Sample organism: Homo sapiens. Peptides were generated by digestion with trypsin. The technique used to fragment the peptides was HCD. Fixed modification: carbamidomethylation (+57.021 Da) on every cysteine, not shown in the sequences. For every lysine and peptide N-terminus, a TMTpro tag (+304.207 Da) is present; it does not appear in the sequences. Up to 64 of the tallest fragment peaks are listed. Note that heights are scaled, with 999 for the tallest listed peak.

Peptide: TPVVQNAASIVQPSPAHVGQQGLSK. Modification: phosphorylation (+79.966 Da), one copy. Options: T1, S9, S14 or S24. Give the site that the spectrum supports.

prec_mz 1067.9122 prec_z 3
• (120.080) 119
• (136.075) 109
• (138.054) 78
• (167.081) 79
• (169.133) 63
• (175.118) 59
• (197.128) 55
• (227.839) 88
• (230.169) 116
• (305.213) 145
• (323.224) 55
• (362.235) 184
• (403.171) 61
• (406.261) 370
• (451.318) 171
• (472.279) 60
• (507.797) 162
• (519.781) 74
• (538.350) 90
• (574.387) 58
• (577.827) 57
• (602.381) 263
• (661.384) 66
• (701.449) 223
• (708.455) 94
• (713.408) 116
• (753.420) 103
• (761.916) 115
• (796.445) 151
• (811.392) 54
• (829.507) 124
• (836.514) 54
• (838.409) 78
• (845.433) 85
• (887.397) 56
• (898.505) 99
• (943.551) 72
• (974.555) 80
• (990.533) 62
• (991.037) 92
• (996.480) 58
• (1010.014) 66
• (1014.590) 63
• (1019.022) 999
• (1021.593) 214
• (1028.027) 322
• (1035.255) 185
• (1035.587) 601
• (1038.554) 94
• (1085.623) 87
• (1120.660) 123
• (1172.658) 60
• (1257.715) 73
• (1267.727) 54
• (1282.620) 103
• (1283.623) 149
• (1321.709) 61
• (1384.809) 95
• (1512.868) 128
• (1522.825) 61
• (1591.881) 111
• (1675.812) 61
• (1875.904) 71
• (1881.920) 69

Assigned site S14: TPVVQNAASIVQPS(ph)PAHVGQQGLSK. The modification must be on S14, not on S9, to fit y13 2+ at 845.433, b9 at 1172.658 and b11 at 1384.809. A fit to y11 2+ at 713.408, y7 at 1021.593 and y8 at 1120.660 is obtained with S14 and not with S24. With the modification on S14 there is a fit to b1 at 406.261, b3 at 602.381 and b4 at 701.449; with it on T1 there is not.

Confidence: 0.99
Marked peaks: tag ion = 305.21, b1 = 406.26, y1 = 451.32, y2 = 538.35, a3 = 574.39, b3 = 602.38, b4 = 701.45, y4 = 708.46, y11 2+ = 713.41, y13-H3PO4 2+ = 796.45, b5 = 829.51, y5 = 836.51, y13 2+ = 845.43, b6 = 943.55, b7 = 1014.59, y7 = 1021.59, parent-H3PO4 3+ = 1035.26, parent-H3PO4 3+ 13C = 1035.59, b8 = 1085.62, y8 = 1120.66, b9 = 1172.66, y9 = 1257.72, b10-H2O = 1267.73, b11 = 1384.81, b12 = 1512.87